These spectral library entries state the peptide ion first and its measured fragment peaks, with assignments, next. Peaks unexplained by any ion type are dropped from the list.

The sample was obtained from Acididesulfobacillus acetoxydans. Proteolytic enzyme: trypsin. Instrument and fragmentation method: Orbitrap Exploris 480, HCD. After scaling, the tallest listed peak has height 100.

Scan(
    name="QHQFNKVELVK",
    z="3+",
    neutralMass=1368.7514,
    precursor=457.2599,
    productMz=[101.072,110.072,120.082,129.103,130.087,147.113,228.172,246.182,248.114,249.099,266.126,342.205,349.729,359.267,377.161,383.691,432.728,433.223,451.256,451.587,470.296,488.314,497.249,497.747,523.247,543.821,544.313,553.789,587.380,603.330,621.365,637.285,638.275,655.305,715.476,766.371],
    height=[14,11,17,100,56,86,8,47,20,43,7,13,6,11,27,7,6,16,63,79,15,41,14,20,10,12,21,17,36,9,7,16,17,8,9,9],
    ion=["a1","immonium H","immonium F","y1-H2O","y1-NH3","y1","y2-H2O","y2","b2-H2O","b2-NH3","b2","internal VEL","y6-NH3^2+","y3","b3-NH3","b6-NH3^2+","b7-H2O^2+","b7-NH3^2+","prec-H2O^3+","prec-NH3^3+","y4-H2O","y4","b8-H2O^2+","b8-NH3^2+","b4-H2O","y9-H2O^2+","y9-NH3^2+","b9-H2O^2+","y5","b10-H2O^2+","y10^2+","b5-H2O","b5-NH3","b5","y6","b6-NH3"]
)
Probability: 99%

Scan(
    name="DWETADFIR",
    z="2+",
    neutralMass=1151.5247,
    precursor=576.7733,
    productMz=[102.056,120.082,159.093,175.120,274.120,284.105,302.115,431.163,435.275,550.298,621.340,722.388,833.418,851.431],
    height=[14,17,8,19,82,18,32,6,19,16,26,82,24,100],
    ion=["immonium E","immonium F","immonium W","y1","a2","b2-H2O","b2","b3","y3","y4","y5","y6","y7-H2O","y7"]
)
Probability: 99%

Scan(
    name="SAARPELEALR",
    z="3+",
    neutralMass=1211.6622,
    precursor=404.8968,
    productMz=[102.056,131.082,157.109,158.094,159.077,175.120,288.204,359.243,414.238,488.284,527.807,563.323,612.315,827.475],
    height=[17,68,12,14,22,62,15,23,9,14,100,51,14,18],
    ion=["immonium E","a2","y1-H2O","y1-NH3","b2","y1","y2","y3","y7^2+","y4","y9^2+","y10^2+","b6","y7"]
)
Probability: 99%

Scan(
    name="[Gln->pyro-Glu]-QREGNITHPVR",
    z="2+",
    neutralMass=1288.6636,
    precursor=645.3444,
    productMz=[110.072,112.088,157.109,175.120,268.143,354.217,371.241,460.228,508.300,609.348,636.336,636.831,681.339,891.441,919.440,1022.541,1087.565,1115.562],
    height=[13,6,8,86,17,20,37,8,15,14,16,100,7,10,29,14,18,21],
    ion=["immonium H","immonium R-NH3","y1-H2O","y1","b2","y3-NH3","y3","b8^2+","y4","y5","prec-H2O^2+","prec-NH3^2+","b6","a8","b8","y9","a10","b10"]
)
Probability: 99%